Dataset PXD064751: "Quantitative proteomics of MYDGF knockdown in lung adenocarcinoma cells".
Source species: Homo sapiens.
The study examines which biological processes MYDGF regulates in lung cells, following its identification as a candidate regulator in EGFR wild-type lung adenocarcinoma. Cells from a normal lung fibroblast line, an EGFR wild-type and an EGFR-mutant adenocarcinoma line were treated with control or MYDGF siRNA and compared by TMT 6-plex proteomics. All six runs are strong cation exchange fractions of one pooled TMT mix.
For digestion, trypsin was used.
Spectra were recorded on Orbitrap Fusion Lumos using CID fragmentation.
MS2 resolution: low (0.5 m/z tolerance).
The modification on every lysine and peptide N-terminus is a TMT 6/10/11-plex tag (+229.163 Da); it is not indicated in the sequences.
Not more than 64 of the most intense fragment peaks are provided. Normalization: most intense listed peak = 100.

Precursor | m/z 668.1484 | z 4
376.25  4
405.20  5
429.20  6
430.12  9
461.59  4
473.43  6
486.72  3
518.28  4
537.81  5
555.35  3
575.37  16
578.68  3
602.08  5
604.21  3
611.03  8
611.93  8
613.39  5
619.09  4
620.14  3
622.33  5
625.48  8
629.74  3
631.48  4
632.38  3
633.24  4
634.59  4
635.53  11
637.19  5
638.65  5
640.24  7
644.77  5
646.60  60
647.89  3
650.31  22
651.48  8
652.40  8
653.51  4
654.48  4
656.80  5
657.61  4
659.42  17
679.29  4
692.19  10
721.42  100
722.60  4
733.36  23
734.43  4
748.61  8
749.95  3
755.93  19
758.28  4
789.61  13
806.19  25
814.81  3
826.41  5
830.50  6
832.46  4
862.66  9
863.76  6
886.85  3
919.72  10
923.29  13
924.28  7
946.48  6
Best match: KNNLVEIILDINVSQLTER, probability 99%
PTMs: only the fixed ones
Calculated mass: 2668.5529 Da
Precursor mass error: +4.3 ppm
Matched intensity: 30%
Backbone bonds with an ion: 7 of 18
Precursor neutral mass: 2668.564 Da
Peaks accounted for: y5 (646.60), b10²⁺ (806.19), y6 (733.36), b7²⁺ or y11-H2O²⁺ (635.53), b12²⁺ (919.72), b8²⁺ or y12-H2O²⁺ (692.19), b11²⁺ or y15-H2O²⁺ (862.66), b9²⁺ or y13-H2O²⁺ (748.61), y8 (946.48), y3 (405.20), y4 (518.28), y6 M+1 (734.43), y7 (832.46)